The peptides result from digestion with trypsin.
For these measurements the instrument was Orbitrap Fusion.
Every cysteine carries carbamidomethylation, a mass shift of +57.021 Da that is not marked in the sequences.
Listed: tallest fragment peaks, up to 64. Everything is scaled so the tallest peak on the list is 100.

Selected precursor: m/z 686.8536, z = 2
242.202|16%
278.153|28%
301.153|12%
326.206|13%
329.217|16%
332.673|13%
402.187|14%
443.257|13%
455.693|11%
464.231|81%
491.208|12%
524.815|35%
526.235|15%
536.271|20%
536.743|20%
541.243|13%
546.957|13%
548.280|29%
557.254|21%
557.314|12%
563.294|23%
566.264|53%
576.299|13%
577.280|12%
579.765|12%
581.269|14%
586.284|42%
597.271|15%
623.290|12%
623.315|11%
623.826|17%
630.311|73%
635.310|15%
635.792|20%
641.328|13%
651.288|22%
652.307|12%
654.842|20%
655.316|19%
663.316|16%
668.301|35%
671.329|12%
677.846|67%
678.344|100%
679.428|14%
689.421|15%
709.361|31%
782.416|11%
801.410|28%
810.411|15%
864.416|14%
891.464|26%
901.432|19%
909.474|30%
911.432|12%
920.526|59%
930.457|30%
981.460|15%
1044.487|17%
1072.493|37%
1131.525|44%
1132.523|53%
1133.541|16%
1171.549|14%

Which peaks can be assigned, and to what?
278.153 -> y2; 464.231 -> y3; 563.294 -> y4; 332.673 -> y5++; 801.410 -> y6; 930.457 -> y7; 1044.487 -> y8; 1131.525 -> y9; 566.264 -> y9++; 630.311 -> y10++; 329.217 -> b3; 443.257 -> b4; 709.361 -> b6; 810.411 -> b7; 909.474 -> b8; 548.280 -> b9++; 557.254 -> y9-H2O++; 891.464 -> b8-H2O; 782.416 -> a7; 677.846 -> parent-H2O++; 678.344 -> parent-NH3++; 1132.523 -> y9 isotope

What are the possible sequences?
LKSNEHTVWMK (near certain, 99%)

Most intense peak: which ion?
Peak at m/z 678.344, assigned parent-NH3++: the whole peptide after loss of ammonia.

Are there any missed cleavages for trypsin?
1: after K2.

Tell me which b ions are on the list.
b3, b4, b6, b7, b8 and b9.